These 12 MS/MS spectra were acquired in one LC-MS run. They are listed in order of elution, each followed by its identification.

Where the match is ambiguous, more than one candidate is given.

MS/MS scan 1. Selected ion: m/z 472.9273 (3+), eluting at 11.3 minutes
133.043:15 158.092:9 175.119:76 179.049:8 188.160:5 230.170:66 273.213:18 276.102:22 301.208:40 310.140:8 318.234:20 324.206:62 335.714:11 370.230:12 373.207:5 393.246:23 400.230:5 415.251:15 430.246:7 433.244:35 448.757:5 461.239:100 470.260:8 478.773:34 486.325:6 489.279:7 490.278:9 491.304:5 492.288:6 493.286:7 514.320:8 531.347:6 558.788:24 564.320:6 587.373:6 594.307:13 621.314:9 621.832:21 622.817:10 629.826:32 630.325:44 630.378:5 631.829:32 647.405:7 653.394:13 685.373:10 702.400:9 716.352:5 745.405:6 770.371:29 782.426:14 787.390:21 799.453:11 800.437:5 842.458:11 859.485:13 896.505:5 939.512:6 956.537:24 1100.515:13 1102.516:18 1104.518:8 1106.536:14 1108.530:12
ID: [+229.1629]-AC[+57.0215]PPDK[+229.1629]DR [0.99]
Monoisotopic mass: 1415.7597 Da | Backbone bonds with an ion: 6 of 7 | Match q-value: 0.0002 | Organism: Rattus norvegicus
Marked peaks: 175.119 y1 +R | 647.405 y3 +K[+229.1629]D | 324.206 y3++ | 859.485 y5 +PD | 430.246 y5++ | 956.537 y6 +P | 478.773 y6++ | 558.788 y7++ +C[+57.0215] | 301.208 b1 +[+229.1629]-A | 461.239 b2 +C[+57.0215] | 770.371 b5 +PPD | 564.320 b6++ +K[+229.1629] | 621.832 b7++ +D | 158.092 y1-NH3 | 630.378 y3-NH3 | 745.405 y4-NH3 | 373.207 y4-NH3++ | 842.458 y5-NH3 | 939.512 y6-NH3 | 470.260 y6-NH3++ | 273.213 a1 | 433.244 a2 | 310.140 PPD internal | 685.373 PDK[+229.1629]D internal | 782.426 PPDK[+229.1629]D internal | 133.043 Imm-C(cam) | 230.170 intact tag

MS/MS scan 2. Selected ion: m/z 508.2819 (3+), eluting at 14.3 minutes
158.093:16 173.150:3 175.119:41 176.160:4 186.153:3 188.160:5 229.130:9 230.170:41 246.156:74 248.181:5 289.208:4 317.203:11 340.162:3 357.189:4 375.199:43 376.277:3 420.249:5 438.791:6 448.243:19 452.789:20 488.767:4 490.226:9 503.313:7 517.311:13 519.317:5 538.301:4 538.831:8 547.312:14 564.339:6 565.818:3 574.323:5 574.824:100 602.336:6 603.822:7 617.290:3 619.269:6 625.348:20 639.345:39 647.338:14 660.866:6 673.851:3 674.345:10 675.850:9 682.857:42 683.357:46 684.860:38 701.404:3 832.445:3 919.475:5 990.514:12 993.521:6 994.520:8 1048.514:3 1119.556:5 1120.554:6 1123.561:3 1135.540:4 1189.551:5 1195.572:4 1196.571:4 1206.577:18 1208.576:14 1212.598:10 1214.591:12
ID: [+229.1629]-SMVK[+229.1629]EDEAR [0.99]
Monoisotopic mass: 1521.8227 Da | Backbone bonds with an ion: 8 of 8 | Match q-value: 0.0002
Marked peaks: 175.119 y1 +R | 246.156 y2 +A | 375.199 y3 +E | 490.226 y4 +D | 619.269 y5 +E | 488.767 y6++ +K[+229.1629] | 538.301 y7++ +V | 603.822 y8++ +M | 317.203 b1 +[+229.1629]-S | 448.243 b2 +M | 547.312 b3 +V | 452.789 b4++ +K[+229.1629] | 517.311 b5++ +E | 574.824 b6++ +D | 639.345 b7++ +E | 158.093 y1-NH3 | 229.130 y2-NH3 | 357.189 y3-H2O | 565.818 b6-H2O++ | 289.208 a1 | 420.249 a2 | 519.317 a3 | 602.336 K[+229.1629]ED internal | 701.404 VK[+229.1629]ED internal | 230.170 intact tag

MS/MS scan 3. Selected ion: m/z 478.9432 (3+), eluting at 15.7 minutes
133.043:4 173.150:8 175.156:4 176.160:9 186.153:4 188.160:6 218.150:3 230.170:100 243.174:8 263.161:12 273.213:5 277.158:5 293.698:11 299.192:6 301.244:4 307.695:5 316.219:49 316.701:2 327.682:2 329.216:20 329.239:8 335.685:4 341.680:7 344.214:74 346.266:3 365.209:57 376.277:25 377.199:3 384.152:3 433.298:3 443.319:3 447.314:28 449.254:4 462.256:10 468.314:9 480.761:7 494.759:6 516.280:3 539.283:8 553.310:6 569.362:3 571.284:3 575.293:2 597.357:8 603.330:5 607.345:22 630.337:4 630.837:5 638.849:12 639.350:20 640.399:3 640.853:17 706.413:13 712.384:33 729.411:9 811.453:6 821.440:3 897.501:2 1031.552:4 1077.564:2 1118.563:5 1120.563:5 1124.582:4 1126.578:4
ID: [+229.1629]-VREDVC[+57.0215]AK[+229.1629] [0.99]
Monoisotopic mass: 1433.8066 Da | Backbone bonds with an ion: 7 of 7 | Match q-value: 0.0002
Marked peaks: 376.277 y1 +K[+229.1629] | 447.314 y2 +A | 607.345 y3 +C[+57.0215] | 706.413 y4 +V | 821.440 y5 +D | 329.239 b1 +[+229.1629]-V | 243.174 b2++ +R | 307.695 b3++ +E | 729.411 b4 +D | 365.209 b4++ | 494.759 b6++ +VC[+57.0215] | 468.314 b2-NH3 | 597.357 b3-NH3 | 712.384 b4-NH3 | 811.453 b5-NH3 | 301.244 a1 | 133.043 Imm-C(cam) | 230.170 intact tag

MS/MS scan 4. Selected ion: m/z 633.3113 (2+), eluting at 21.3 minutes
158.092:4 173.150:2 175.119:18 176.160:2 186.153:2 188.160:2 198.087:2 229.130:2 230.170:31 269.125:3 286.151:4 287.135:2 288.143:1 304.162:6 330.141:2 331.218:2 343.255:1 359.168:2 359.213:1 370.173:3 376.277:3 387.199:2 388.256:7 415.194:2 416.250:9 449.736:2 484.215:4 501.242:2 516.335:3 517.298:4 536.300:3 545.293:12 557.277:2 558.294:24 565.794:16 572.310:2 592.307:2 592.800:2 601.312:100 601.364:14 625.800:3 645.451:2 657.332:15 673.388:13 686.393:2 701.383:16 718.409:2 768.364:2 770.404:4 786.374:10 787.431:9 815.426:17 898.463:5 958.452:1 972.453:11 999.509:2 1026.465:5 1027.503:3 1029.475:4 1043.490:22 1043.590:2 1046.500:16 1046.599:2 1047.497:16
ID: [+229.1629]-WEGVNM[+15.9949]ER [0.99]
Monoisotopic mass: 1264.6073 Da | Backbone bonds with an ion: 6 of 7 | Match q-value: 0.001 | Organism: Rattus norvegicus
Marked peaks: 175.119 y1 +R | 304.162 y2 +E | 416.250 b1 +[+229.1629]-W | 545.293 b2 +E | 701.383 b4 +GV | 815.426 b5 +N | 158.092 y1-NH3 | 286.151 y2-H2O | 287.135 y2-NH3 | 387.199 y3-CH4SO | 501.242 y4-CH4SO | 657.332 y6-CH4SO | 786.374 y7-CH4SO | 898.463 b6-CH4SO | 1027.503 b7-CH4SO | 388.256 a1 | 517.298 a2 | 673.388 a4 | 787.431 a5 | 601.312 p-CH4SO++ | 230.170 intact tag

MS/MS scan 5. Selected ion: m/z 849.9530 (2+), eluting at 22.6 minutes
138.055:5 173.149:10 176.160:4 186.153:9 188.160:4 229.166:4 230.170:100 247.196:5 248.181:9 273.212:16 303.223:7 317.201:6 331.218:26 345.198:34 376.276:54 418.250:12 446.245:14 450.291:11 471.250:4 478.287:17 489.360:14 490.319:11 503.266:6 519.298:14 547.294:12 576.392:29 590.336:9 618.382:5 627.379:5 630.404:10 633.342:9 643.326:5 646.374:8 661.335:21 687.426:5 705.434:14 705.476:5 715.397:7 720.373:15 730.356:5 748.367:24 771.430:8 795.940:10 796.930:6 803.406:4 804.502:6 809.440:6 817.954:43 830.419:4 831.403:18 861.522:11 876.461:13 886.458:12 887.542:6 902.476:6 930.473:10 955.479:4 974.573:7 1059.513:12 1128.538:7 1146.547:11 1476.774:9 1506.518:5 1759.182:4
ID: [+229.1629]-DTTNSM[+15.9949]VESIK[+229.1629] [0.99]
Monoisotopic mass: 1697.8911 Da | Backbone bonds with an ion: 10 of 10 | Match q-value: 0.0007 | Organism: Rattus norvegicus
Marked peaks: 376.276 y1 +K[+229.1629] | 489.360 y2 +I | 576.392 y3 +S | 705.434 y4 +E | 804.502 y5 +V | 345.198 b1 +[+229.1629]-D | 446.245 b2 +T | 547.294 b3 +T | 661.335 b4 +N | 748.367 b5 +S | 687.426 y4-H2O | 887.542 y6-CH4SO | 974.573 y7-CH4SO | 643.326 b4-H2O | 730.356 b5-H2O | 831.403 b6-CH4SO | 930.473 b7-CH4SO | 1059.513 b8-CH4SO | 1146.547 b9-CH4SO | 317.201 a1 | 418.250 a2 | 519.298 a3 | 633.342 a4 | 720.373 a5 | 817.954 p-CH4SO++ | 230.170 intact tag

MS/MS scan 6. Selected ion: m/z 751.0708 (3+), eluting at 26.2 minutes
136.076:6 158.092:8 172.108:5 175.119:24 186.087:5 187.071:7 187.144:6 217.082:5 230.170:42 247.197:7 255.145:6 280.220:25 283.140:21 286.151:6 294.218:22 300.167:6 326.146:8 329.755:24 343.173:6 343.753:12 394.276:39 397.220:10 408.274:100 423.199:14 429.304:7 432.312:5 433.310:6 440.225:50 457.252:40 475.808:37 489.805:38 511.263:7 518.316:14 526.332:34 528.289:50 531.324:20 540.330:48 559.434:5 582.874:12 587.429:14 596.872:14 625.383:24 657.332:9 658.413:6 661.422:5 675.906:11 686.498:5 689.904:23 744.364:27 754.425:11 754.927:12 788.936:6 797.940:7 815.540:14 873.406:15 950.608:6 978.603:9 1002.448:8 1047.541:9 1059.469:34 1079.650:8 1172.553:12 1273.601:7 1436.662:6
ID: [+229.1629]-K[+229.1629]VEYTLGEESEAPGQR [0.99]
Monoisotopic mass: 2250.1898 Da | Backbone bonds with an ion: 13 of 15 | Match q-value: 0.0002
Marked peaks: 175.119 y1 +R | 457.252 y4 +PGQ | 528.289 y5 +A | 657.332 y6 +E | 744.364 y7 +S | 873.406 y8 +E | 1002.448 y9 +E | 1059.469 y10 +G | 1172.553 y11 +L | 1273.601 y12 +T | 1436.662 y13 +Y | 587.429 b1 +[+229.1629]-K[+229.1629] | 294.218 b1++ | 686.498 b2 +V | 343.753 b2++ | 815.540 b3 +E | 408.274 b3++ | 978.603 b4 +Y | 489.805 b4++ | 1079.650 b5 +T | 540.330 b5++ | 596.872 b6++ +L | 625.383 b7++ +G | 689.904 b8++ +E | 754.425 b9++ +E | 797.940 b10++ +S | 158.092 y1-NH3 | 286.151 y2-NH3 | 343.173 y3-NH3 | 440.225 y4-NH3 | 511.263 y5-NH3 | 531.324 b5-H2O++ | 788.936 b10-H2O++ | 559.434 a1 | 950.608 a4 | 186.087 GQ internal | 187.071 GE internal | 217.082 ES internal | 283.140 PGQ internal | 136.076 Imm-Y | 230.170 intact tag | 754.927 b9++ isotope

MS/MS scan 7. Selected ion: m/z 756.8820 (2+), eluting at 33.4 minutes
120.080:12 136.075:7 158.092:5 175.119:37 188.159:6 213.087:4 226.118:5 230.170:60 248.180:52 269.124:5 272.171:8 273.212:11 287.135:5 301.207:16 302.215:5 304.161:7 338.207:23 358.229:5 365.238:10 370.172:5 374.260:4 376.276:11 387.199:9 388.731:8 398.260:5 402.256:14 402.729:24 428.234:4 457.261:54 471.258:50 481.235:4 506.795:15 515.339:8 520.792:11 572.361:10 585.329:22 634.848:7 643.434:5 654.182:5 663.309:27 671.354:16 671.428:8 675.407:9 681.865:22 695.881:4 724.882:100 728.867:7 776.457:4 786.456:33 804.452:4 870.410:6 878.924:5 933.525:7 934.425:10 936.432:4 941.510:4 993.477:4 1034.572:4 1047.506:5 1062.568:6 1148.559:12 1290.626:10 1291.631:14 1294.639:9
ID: [+229.1629]-ATIGVDFEM[+15.9949]ER [0.99]
Monoisotopic mass: 1511.7493 Da | Backbone bonds with an ion: 10 of 10 | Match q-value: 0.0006
Marked peaks: 175.119 y1 +R | 304.161 y2 +E | 301.207 b1 +[+229.1629]-A | 402.256 b2 +T | 515.339 b3 +I | 572.361 b4 +G | 671.428 b5 +V | 786.456 b6 +D | 933.525 b7 +F | 1062.568 b8 +E | 158.092 y1-NH3 | 287.135 y2-NH3 | 387.199 y3-CH4SO | 663.309 y5-CH4SO | 934.425 y8-CH4SO | 1047.506 y9-CH4SO | 1148.559 y10-CH4SO | 273.212 a1 | 374.260 a2 | 643.434 a5 | 1034.572 a8 | 724.882 p-CH4SO++ | 120.080 Imm-F | 230.170 intact tag

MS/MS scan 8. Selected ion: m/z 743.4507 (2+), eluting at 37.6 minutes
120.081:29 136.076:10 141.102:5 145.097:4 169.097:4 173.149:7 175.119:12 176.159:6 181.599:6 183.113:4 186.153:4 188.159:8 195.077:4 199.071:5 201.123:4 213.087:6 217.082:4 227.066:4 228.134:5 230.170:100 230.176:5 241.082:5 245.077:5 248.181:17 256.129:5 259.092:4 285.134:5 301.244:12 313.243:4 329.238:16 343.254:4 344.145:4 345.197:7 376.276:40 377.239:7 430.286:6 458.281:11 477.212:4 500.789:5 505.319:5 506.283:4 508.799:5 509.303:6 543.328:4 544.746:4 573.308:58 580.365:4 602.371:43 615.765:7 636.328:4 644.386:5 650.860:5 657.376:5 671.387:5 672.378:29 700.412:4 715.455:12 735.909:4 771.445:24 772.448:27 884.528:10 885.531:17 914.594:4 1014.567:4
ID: [+229.1629]-VEDVVLPEK[+229.1629] [0.99]
Monoisotopic mass: 1484.8856 Da | Backbone bonds with an ion: 8 of 8 | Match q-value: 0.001
Marked peaks: 376.276 y1 +K[+229.1629] | 505.319 y2 +E | 602.371 y3 +P | 715.455 y4 +L | 329.238 b1 +[+229.1629]-V | 458.281 b2 +E | 573.308 b3 +D | 672.378 b4 +V | 771.445 b5 +V | 884.528 b6 +L | 301.244 a1 | 430.286 a2 | 644.386 a4 | 344.145 EDV internal | 230.170 intact tag

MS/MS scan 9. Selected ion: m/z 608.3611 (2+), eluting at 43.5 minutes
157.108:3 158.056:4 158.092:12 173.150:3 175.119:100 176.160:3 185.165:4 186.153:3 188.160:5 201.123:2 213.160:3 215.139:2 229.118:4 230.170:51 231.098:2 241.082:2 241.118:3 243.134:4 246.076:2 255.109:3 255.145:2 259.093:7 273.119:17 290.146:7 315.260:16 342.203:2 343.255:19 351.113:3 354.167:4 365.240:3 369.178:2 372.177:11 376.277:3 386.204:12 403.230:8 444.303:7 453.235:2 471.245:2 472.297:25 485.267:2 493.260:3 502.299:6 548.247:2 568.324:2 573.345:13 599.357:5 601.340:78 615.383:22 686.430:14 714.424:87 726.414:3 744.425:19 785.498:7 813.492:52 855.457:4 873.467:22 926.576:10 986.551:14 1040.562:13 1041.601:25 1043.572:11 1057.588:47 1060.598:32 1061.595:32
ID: [+229.1629]-LEELVLDR [0.99]
Monoisotopic mass: 1214.7073 Da | Backbone bonds with an ion: 7 of 7 | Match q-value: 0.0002 | Organism: Rattus norvegicus
Marked peaks: 175.119 y1 +R | 290.146 y2 +D | 403.230 y3 +L | 502.299 y4 +V | 615.383 y5 +L | 744.425 y6 +E | 873.467 y7 +E | 343.255 b1 +[+229.1629]-L | 472.297 b2 +E | 601.340 b3 +E | 714.424 b4 +L | 813.492 b5 +V | 926.576 b6 +L | 1041.601 b7 +D | 157.108 y1-H2O | 158.092 y1-NH3 | 273.119 y2-NH3 | 386.204 y3-NH3 | 726.414 y6-H2O | 855.457 y7-H2O | 315.260 a1 | 444.303 a2 | 573.345 a3 | 686.430 a4 | 785.498 a5 | 599.357 p-H2O++ | 185.165 LV-CO internal | 201.123 LD-CO internal | 213.160 LV internal | 215.139 EL-CO internal | 229.118 LD internal | 231.098 EE-CO internal | 241.082 EE-H2O internal | 243.134 EL internal | 259.093 EE internal | 342.203 ELV internal | 354.167 EEL-H2O internal | 372.177 EEL internal | 471.245 EELV internal | 230.170 intact tag

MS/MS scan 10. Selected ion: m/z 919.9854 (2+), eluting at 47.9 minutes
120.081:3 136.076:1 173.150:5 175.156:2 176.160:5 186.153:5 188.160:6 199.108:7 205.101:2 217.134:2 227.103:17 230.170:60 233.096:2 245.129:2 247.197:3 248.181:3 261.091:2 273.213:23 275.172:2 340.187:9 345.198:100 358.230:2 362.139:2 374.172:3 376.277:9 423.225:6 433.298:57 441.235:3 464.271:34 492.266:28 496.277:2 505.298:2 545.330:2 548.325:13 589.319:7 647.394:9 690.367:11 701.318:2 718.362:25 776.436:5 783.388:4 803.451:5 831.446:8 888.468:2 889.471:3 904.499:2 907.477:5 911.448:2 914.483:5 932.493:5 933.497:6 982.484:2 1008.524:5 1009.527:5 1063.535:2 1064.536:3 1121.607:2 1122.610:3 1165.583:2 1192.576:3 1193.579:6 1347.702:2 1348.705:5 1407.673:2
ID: [+229.1629]-DFPELTMEVDGK[+229.1629] [0.99]
Monoisotopic mass: 1837.9537 Da | Backbone bonds with an ion: 11 of 11 | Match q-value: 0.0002 | Organism: Rattus norvegicus
Marked peaks: 376.277 y1 +K[+229.1629] | 433.298 y2 +G | 548.325 y3 +D | 647.394 y4 +V | 776.436 y5 +E | 907.477 y6 +M | 1008.524 y7 +T | 1121.607 y8 +L | 1347.702 y10 +PE | 345.198 b1 +[+229.1629]-D | 492.266 b2 +F | 589.319 b3 +P | 718.362 b4 +E | 831.446 b5 +L | 932.493 b6 +T | 1063.535 b7 +M | 1192.576 b8 +E | 889.471 y6-H2O | 914.483 b6-H2O | 464.271 a2 | 690.367 a4 | 803.451 a5 | 904.499 a6 | 199.108 PE-CO internal | 205.101 TM-CO internal | 217.134 FP-CO internal | 227.103 PE internal | 233.096 TM internal | 245.129 FP internal | 261.091 ME internal | 340.187 PEL internal | 362.139 TME internal | 374.172 FPE internal | 441.235 PELT internal | 701.318 PELTME internal | 120.081 Imm-F | 230.170 intact tag | 933.497 b6 isotope | 1009.527 y7 isotope | 1122.610 y8 isotope

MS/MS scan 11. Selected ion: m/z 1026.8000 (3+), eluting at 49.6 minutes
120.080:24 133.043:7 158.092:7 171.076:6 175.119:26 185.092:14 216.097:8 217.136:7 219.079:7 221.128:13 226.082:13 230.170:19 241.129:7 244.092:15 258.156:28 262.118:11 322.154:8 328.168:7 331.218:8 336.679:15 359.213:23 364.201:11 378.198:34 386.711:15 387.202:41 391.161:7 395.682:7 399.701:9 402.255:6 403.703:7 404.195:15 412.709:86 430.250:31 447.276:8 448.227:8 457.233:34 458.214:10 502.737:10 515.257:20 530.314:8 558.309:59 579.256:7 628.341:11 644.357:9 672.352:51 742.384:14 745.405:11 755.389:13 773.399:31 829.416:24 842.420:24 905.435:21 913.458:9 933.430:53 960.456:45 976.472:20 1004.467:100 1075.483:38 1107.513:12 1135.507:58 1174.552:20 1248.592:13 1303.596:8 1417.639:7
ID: [+229.1629]-EAQNTC[+57.0215]AMLTTFNEVDMSNIQEM[+15.9949]R [0.95]
Monoisotopic mass: 3077.3765 Da | Backbone bonds with an ion: 12 of 23 | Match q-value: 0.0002 | Organism: Rattus norvegicus
Marked peaks: 175.119 y1 +R | 322.154 y2 +M[+15.9949] | 579.256 y4 +QE | 359.213 b1 +[+229.1629]-E | 430.250 b2 +A | 558.309 b3 +Q | 672.352 b4 +N | 773.399 b5 +T | 933.430 b6 +C[+57.0215] | 1004.467 b7 +A | 1135.507 b8 +M | 1248.592 b9 +L | 158.092 y1-NH3 | 258.156 y2-CH4SO | 515.257 y4-CH4SO | 628.341 y5-CH4SO | 742.384 y6-CH4SO | 829.416 y7-CH4SO | 960.456 y8-CH4SO | 1075.483 y9-CH4SO | 1174.552 y10-CH4SO | 1303.596 y11-CH4SO | 1417.639 y12-CH4SO | 755.389 b5-H2O | 331.218 a1 | 402.255 a2 | 530.314 a3 | 644.357 a4 | 745.405 a5 | 905.435 a6 | 976.472 a7 | 1107.513 a8 | 216.097 NT internal | 219.079 MS internal | 226.082 NE-H2O internal | 244.092 NE internal | 262.118 FN internal | 391.161 FNE internal | 120.080 Imm-F | 133.043 Imm-C(cam) | 230.170 intact tag

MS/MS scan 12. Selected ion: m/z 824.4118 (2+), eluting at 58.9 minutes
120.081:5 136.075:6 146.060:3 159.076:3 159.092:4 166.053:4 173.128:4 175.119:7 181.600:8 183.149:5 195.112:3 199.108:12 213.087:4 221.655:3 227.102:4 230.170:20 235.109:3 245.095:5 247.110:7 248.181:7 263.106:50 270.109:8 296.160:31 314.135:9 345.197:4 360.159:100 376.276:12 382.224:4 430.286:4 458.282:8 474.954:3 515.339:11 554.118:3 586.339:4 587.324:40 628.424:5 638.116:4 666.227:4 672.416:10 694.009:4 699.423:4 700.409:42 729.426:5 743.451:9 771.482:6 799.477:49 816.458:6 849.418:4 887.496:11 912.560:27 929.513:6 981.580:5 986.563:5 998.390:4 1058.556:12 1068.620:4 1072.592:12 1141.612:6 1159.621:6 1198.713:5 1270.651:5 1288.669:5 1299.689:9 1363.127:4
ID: [+229.1629]-DLEIVLC[+57.0215]SEPPM[+15.9949] [0.99]
Monoisotopic mass: 1646.8098 Da | Backbone bonds with an ion: 11 of 11 | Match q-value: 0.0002 | Organism: Rattus norvegicus
Marked peaks: 166.053 y1 +M[+15.9949] | 263.106 y2 +P | 360.159 y3 +P | 345.197 b1 +[+229.1629]-D | 458.282 b2 +L | 587.324 b3 +E | 700.409 b4 +I | 799.477 b5 +V | 912.560 b6 +L | 1072.592 b7 +C[+57.0215] | 1159.621 b8 +S | 1288.669 b9 +E | 199.108 y2-CH4SO | 245.095 y2-H2O | 296.160 y3-CH4SO | 1141.612 b8-H2O | 1270.651 b9-H2O | 430.286 a2 | 672.416 a4 | 771.482 a5 | 195.112 PP internal | 227.102 EP internal | 314.135 SEP internal | 230.170 intact tag

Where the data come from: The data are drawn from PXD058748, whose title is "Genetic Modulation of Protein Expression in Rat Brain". Source organism: Rattus norvegicus. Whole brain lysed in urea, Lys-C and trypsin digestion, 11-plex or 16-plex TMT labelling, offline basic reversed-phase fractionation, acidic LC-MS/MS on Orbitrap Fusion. Sample details: material: whole brain. The proteins underwent trypsin digestion. How were the spectra acquired? On Orbitrap Fusion, using HCD.